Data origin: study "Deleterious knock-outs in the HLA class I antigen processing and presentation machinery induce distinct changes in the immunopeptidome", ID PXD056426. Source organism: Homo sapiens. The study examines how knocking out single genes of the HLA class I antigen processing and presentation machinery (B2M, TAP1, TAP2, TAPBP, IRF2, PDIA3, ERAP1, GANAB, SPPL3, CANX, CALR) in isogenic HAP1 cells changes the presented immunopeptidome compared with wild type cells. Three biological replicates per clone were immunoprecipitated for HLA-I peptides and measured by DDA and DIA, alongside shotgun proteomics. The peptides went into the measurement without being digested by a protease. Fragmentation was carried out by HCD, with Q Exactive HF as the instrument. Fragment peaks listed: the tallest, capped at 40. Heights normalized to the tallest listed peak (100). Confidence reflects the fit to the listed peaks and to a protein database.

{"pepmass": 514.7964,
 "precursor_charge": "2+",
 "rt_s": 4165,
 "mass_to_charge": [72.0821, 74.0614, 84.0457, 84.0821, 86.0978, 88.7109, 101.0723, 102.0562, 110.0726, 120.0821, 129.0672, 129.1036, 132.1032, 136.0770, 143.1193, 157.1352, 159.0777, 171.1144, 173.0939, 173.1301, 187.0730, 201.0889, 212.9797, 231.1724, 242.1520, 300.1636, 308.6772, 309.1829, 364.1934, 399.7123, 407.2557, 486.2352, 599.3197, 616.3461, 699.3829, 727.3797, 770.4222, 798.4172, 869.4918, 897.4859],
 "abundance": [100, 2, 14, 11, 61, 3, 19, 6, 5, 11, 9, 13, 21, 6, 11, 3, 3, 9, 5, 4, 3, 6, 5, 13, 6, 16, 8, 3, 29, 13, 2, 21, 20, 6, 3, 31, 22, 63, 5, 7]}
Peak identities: 72.08 imm. V; 84.05 imm. E-H2O; 86.10 imm. L/I; 101.07 imm. Q; 102.06 imm. E; 132.10 y1; 143.12 int(AV-CO); 171.11 int(AV); 173.09 int(EA-CO); 201.09 int(EA); 231.17 y2; 242.15 int(LQ); 300.16 b5++; 364.19 b6++; 399.71 b7++; 486.24 b4; 599.32 b5; 699.38 a6; 727.38 b6; 770.42 a7; 798.42 b7; 869.49 a8; 897.49 b8
Sequence: REAELQAVL
Estimated confidence: confident
Molecular formula: C44H77N13O15
Monoisotopic mass: 1027.5662 Da
Error: +11.7 ppm
Stretches of unproven order: R1-E4